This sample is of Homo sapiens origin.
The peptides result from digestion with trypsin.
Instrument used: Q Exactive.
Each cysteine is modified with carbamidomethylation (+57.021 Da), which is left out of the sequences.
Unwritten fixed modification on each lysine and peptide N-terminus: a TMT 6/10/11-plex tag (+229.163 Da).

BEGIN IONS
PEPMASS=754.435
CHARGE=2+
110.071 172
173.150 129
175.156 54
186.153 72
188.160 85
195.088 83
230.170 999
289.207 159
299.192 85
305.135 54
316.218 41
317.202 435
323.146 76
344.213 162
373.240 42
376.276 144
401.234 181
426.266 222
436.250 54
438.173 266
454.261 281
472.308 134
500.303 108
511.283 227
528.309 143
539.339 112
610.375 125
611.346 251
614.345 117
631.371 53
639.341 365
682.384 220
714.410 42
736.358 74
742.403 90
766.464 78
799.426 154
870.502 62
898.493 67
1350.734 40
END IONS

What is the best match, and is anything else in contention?
NGVNQGVAYK
Reliability: 0.99

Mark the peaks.
230.170 tag ion, 401.234 b2, 344.213 b1, 799.426 b6, 376.276 y1, 472.308 a3, 610.375 y3, 614.345 b4, 539.339 y2, 500.303 b3, 742.403 b5, 766.464 y5, 898.493 b7, 870.502 a7, 714.410 a5, 373.240 a2, 316.218 a1

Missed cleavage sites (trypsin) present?
Count: 0.